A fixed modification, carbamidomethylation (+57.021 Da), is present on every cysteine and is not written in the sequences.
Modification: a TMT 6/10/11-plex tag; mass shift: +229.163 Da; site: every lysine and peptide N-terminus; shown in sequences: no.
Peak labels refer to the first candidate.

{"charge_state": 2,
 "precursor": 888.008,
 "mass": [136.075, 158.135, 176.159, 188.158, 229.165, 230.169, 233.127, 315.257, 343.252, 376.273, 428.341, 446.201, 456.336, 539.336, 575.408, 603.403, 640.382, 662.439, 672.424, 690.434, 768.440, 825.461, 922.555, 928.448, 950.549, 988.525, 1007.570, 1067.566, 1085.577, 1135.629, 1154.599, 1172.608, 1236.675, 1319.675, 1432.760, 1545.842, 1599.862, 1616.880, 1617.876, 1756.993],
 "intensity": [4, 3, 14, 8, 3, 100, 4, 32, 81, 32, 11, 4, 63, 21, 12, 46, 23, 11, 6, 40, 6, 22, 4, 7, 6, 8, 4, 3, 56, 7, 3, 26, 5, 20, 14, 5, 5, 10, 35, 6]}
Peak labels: 376.273 = y(1)+, 539.336 = y(2)+, 640.382 = y(3)+, 768.440 = y(4)+, 825.461 = y(5)+, 988.525 = y(6)+, 1085.577 = y(7)+, 1172.608 = y(8)+, 1319.675 = y(9)+, 1432.760 = y(10)+, 343.252 = b(1)+, 456.336 = b(2)+, 603.403 = b(3)+, 690.434 = b(4)+, 950.549 = b(6)+, 1007.570 = b(7)+, 1135.629 = b(8)+, 1236.675 = b(9)+, 1067.566 = y(7)-H2O+, 1154.599 = y(8)-H2O+, 672.424 = b(4)-H2O+, 315.257 = a(1)+, 428.341 = a(2)+, 575.408 = a(3)+, 662.439 = a(4)+, 922.555 = a(6)+, 446.201 = int(PYGQ), 136.075 = immonium Y, 230.169 = whole tag
Rank 1: LLFSPYGQTYK
Reliability: 0.99
PTMs: only the fixed ones | Chemical formula: C80[13C]8H133N15[15N]2O21 | Cleavages seen: 10 of 10 | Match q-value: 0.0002 | Precursor neutral mass: 1774.001 Da | Stretches of unproven order: none

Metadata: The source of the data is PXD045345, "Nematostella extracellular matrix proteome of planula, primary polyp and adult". The biological source of the sample is Nematostella vectensis. Sample details: material: decellularized mesoglea (extracellular matrix). The digesting enzyme was trypsin. These spectra were measured on Q Exactive.